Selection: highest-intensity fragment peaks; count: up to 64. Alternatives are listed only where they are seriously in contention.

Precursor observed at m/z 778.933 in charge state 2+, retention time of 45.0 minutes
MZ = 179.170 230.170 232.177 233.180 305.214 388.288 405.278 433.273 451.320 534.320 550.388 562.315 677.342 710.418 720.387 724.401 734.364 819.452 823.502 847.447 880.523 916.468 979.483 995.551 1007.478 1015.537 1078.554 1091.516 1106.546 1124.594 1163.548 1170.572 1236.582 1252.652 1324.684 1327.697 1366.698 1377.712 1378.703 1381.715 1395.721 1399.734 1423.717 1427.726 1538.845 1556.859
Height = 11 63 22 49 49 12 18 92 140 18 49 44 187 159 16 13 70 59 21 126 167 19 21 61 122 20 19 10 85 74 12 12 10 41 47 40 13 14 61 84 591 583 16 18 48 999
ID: (tmtpro)-QEDGIC(cam)VK(tmtpro), 0.99
Elemental formula: C54[13C]14H115N13[15N]4O21S | Calculated monoisotopic mass: 1555.8525 Da | Explained intensity: 59% | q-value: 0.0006 | Species: Rattus norvegicus | Measured neutral mass: 1555.851 Da | Stretches of unproven order: none
Annotation:
  1556.86 precursor
  677.34 b3
  880.52 y5
  710.42 y3
  451.32 y1
  847.45 b5
  1007.48 b6
  433.27 b1
  1106.55 b7
  1124.59 y7
  734.36 b4
  995.55 y6
  819.45 a5
  550.39 y2
  305.21 whole tag
  562.32 b2
  979.48 a6
  823.50 y4
  1078.55 a7
  534.32 a2
  405.28 a1

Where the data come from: Species of origin: Rattus norvegicus. Conditions of this sample: material: hippocampus; time: aged (70 weeks old at start); tmt mix: ethanol gavage and water gavage rats; fraction: 19. Proteolysis: trypsin. Mass spectrometer: Q Exactive HF.